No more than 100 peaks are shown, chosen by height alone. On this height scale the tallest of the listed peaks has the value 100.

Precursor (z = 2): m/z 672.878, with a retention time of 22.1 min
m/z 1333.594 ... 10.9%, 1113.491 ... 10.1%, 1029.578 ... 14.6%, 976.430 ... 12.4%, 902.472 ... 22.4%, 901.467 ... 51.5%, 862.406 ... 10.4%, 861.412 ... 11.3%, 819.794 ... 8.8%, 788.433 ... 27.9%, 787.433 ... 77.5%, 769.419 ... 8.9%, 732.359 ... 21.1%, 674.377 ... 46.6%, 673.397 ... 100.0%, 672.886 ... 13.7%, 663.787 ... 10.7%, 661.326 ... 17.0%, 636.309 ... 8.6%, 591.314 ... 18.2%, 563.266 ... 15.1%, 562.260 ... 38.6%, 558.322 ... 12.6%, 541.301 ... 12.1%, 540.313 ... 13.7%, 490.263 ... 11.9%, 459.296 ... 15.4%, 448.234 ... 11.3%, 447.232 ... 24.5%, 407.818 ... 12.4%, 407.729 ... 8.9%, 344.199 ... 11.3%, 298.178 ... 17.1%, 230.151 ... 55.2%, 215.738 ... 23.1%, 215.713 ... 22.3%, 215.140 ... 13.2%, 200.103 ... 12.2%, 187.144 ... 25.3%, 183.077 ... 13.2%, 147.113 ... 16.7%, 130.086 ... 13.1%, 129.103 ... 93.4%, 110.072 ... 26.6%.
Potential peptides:
1. LTTKNPVTNQTK (0.99)
Formula: C57H101N17O20
Share of listed intensity explained: 49%
Bond coverage: 7 of 11
From protein: Eukaryotic peptide chain release factor subunit 1 (PF3D7_0212300, O96203)
Residues: 327-338
Organism: Plasmodium falciparum
Precursor neutral mass: 1343.741 Da
Explained peaks: 147.113 (y1), 490.263 (y4), 591.314 (y5), 787.433 (y7), 901.467 (y8), 1029.578 (y9), 215.140 (b2), 558.322 (b5), 129.103 (y1-H2O), 130.086 (y1-NH3), 230.151 (y2-H2O), 769.419 (y7-H2O), 298.178 (b3-H2O), 540.313 (b5-H2O), 541.301 (b5-NH3), 187.144 (a2), 788.433 (y7 M+1), 902.472 (y8 M+1)

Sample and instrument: Taxon: Plasmodium falciparum 3D7. Sample conditions: strain: 3D7. Protease: trypsin. Acquired on Q Exactive HF-X with HCD.